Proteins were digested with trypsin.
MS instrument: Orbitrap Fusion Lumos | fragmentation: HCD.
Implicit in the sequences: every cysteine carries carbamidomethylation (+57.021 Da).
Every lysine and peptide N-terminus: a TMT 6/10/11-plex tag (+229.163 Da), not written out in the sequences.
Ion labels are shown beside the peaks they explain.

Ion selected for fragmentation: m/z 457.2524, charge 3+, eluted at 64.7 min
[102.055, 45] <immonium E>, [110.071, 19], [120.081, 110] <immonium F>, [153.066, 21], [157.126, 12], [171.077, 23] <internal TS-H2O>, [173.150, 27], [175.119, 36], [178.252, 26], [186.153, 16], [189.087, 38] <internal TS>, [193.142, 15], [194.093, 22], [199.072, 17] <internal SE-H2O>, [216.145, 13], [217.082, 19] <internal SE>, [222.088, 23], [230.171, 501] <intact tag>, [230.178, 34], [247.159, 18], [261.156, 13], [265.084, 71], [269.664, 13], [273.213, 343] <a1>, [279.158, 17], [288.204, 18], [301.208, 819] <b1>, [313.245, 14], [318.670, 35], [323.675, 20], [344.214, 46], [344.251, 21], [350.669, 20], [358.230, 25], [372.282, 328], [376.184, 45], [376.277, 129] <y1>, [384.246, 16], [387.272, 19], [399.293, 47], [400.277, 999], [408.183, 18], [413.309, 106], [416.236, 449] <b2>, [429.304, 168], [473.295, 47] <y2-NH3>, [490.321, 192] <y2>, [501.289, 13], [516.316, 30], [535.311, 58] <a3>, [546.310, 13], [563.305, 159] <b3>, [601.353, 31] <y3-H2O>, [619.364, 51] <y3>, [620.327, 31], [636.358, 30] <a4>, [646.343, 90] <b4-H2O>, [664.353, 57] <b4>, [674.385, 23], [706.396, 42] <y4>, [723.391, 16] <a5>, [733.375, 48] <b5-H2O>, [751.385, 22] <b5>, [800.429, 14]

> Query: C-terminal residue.
K, that is, lysine.

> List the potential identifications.
ADFTSENK 0.99

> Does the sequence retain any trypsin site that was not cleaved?
Count: 0.

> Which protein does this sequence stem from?
4Fe-4S ferredoxin iron-sulfur binding domain protein (Dhaf_0259, B8G0Q8), residues 38 to 45.